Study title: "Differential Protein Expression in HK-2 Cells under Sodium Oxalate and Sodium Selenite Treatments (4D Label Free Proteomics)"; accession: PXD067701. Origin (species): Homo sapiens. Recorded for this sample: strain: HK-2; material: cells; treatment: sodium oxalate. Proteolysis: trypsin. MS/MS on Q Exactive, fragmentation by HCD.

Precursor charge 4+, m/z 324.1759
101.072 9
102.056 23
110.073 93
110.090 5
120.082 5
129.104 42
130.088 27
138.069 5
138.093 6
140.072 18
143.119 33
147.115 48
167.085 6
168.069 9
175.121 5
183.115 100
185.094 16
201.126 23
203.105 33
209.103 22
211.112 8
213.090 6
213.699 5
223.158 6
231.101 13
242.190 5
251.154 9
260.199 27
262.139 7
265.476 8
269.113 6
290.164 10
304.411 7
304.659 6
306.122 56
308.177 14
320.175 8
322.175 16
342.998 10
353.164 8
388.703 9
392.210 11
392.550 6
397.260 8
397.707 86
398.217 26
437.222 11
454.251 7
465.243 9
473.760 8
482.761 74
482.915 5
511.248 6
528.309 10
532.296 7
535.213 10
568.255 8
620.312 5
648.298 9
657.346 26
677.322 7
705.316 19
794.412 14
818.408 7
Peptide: TEVGLHEMHIK
How sure: 0.99
Runners-up: none
Modified residues: none | Monoisotopic mass: 1292.6547 Da | Explained intensity: 59% | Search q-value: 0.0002 | Protein match: Filamin-B (FLNB, O75369) | Position in protein: 1791-1801 | Protein's organism: Homo sapiens | Neutral mass: 1292.674 Da | Order not shown by the fragments: none
Labelled peaks: 147.115 y1 | 260.199 y2 | 397.260 y3 | 528.309 y4 | 657.346 y5 | 794.412 y6 | 397.707 y6++ | 265.476 y6+++ | 454.251 y7++ | 482.761 y8++ | 322.175 y8+++ | 532.296 y9++ | 398.217 y10+++ | 231.101 b2 | 129.104 y1-H2O | 130.088 y1-NH3 | 242.190 y2-H2O | 320.175 y5-H2O++ | 388.703 y6-H2O++ | 473.760 y8-H2O++ | 213.090 b2-H2O | 203.105 a2 | 223.158 internal-LH-CO | 251.154 internal-LH | 308.177 internal-GLH | 437.222 internal-GLHE | 535.213 internal-HEMH | 102.056 imm. E | 110.073 imm. H